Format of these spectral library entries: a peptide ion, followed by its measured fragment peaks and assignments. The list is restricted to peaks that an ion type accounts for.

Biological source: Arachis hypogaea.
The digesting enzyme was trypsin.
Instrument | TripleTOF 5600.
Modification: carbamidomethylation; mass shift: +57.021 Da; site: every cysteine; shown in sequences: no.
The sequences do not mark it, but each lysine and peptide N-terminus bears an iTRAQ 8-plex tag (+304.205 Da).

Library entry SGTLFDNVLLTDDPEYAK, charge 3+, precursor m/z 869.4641
136.074: 42 Y immonium, 305.212: 28 whole tag, 451.325: 51 y_1+,
522.356: 35 y_2+, 663.385: 18 b_4+, 685.417: 22 y_3+,
810.457: 18 b_5+, 911.511: 20 y_5+, 925.486: 42 b_6+,
1039.535: 100 b_7+, 1138.603: 51 b_8+, 1141.589: 22 y_7+,
1251.710: 23 b_9+
Conf.: almost certain

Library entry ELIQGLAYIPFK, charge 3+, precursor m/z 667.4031
136.075: 89 Y immonium, 348.227: 15 y_3++, 434.260: 46 b_1+,
451.322: 74 y_1+, 519.348: 17 a_2+, 547.341: 41 b_2+,
598.389: 34 y_2+, 660.422: 57 b_3+, 695.449: 100 y_3+,
788.482: 21 b_4+, 845.504: 23 b_5+, 958.580: 28 b_6+,
1029.638: 92 b_7+, 1192.680: 43 b_8+, 1305.782: 13 b_9+
Conf.: almost certain

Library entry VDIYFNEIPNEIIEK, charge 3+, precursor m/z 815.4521
136.079: 37 Y immonium, 451.318: 62 y_1+, 454.230: 30 internal-NEIP,
519.313: 100 b_2+, 580.372: 30 y_2+, 632.387: 89 b_3+,
693.455: 32 y_3+, 795.442: 48 b_4+, 806.533: 22 y_4+,
942.534: 39 b_5+, 1056.560: 26 b_6+, 1146.674: 43 y_7+,
1185.607: 40 b_7+
Conf.: almost certain

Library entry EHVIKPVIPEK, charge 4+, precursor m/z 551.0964
110.071: 58 H immonium, 169.132: 22 internal-PV-CO, 197.128: 25 internal-PV,
227.102: 9 internal-PE, 305.211: 8 whole tag, 339.209: 22 y_3++,
392.234: 7 b_4++, 434.251: 89 b_1+, 451.315: 65 y_1+,
471.297: 7 b_7+++, 543.319: 8 a_2+, 562.343: 8 y_2-H2O+,
571.312: 93 b_2+, 580.368: 12 y_2+, 642.390: 8 a_3+,
670.379: 21 b_3+, 677.412: 100 y_3+, 742.510: 9 internal-VIKP,
1215.753: 62 b_5+, 1411.887: 16 b_7+, 1524.998: 6 b_8+
Conf.: almost certain